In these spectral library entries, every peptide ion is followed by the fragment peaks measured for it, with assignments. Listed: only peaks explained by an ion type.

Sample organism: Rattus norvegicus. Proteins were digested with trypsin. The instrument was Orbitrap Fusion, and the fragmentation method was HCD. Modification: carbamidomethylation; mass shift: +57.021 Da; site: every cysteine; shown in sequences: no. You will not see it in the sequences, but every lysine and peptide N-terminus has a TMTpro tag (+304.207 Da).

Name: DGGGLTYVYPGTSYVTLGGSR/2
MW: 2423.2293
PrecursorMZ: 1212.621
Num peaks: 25
136.076 35 imm(Y)
158.092 19 y1-17
175.119 48 y1
262.150 15 y2
305.215 87 cleaved tag
376.194 22 y4
392.246 35 a1
420.241 100 b1
477.264 27 b2
534.286 27 b3
590.326 20 y6
591.306 44 b4
676.395 28 a5
704.390 57 b5
805.437 38 b6
940.502 17 a7
968.500 48 b7
1067.569 61 b8
1194.610 51 y12
1230.634 24 b9
1357.672 33 y13
1358.673 44 y13 isotope
1359.682 45 y13 2nd isotope
1456.740 15 y14
1457.747 21 y14 isotope
Certainty: firm